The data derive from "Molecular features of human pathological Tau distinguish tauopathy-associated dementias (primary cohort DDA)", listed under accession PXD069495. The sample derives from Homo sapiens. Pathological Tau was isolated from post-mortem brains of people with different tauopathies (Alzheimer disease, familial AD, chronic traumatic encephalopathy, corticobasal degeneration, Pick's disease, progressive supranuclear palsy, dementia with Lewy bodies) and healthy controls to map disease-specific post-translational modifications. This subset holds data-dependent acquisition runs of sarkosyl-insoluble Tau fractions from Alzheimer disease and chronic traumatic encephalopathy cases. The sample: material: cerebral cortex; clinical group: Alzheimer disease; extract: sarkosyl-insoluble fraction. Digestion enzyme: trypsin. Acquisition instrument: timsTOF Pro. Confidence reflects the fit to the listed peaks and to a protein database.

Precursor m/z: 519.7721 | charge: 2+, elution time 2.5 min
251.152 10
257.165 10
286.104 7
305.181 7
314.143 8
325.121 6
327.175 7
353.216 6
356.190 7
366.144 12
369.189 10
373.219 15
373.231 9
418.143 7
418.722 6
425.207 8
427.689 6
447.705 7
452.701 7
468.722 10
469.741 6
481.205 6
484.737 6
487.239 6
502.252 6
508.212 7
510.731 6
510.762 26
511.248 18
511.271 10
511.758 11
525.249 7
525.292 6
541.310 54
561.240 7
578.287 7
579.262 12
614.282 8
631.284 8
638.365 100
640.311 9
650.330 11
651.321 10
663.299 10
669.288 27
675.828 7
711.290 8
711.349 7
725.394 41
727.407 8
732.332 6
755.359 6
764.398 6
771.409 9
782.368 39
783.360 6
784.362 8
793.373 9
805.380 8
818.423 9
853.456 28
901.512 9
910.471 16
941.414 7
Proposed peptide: QGQSPPAPTR (confidence 99%)
Mods: none
Formula: C43H71N15O15
Theoretical neutral mass: 1037.5254 Da
Precursor error: +4.1 ppm
Bonds covered: 6 of 9
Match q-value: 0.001
From protein: Cytoskeleton-associated protein 5 (CKAP5, Q14008)
Organism: Homo sapiens
Stretches of unproven order: P6-A7, P8-R10
Annotated peaks: 638.365 [y6], 541.310 [y5], 725.394 [y7], 853.456 [y8], 510.762 [prec-H2O^2], 511.248 [prec-NH3^2], 910.471 [y9], 373.219 [y3], 314.143 [b3], 356.190 [y3-NH3], 418.722 [y8-NH3^2], 481.205 [b5-NH3]